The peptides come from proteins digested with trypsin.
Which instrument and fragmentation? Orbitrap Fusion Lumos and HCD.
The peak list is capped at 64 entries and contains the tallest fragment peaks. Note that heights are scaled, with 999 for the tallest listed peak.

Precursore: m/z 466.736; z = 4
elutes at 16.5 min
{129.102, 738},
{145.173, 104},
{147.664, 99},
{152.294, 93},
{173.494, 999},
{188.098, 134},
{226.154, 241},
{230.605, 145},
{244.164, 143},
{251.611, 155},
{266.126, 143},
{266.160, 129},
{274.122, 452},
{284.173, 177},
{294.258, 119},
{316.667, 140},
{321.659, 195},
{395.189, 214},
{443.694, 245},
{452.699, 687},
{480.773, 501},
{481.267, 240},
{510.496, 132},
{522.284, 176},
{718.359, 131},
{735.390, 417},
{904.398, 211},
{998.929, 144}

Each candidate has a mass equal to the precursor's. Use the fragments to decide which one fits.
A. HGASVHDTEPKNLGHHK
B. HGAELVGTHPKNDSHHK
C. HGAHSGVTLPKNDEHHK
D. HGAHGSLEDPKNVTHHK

Option D.

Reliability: very high, 99%
Fragment annotation:
  129.102 y1-H2O
  226.154 internal PK
  230.605 b5++
  266.126 b3
  266.160 y2-H2O
  274.122 b6++
  284.173 y2
  321.659 b7-H2O++
  395.189 b8++
  443.694 b9-H2O++
  452.699 b9++
  480.773 y8++
  522.284 y4
  718.359 y6-NH3
  735.390 y6
  904.398 b9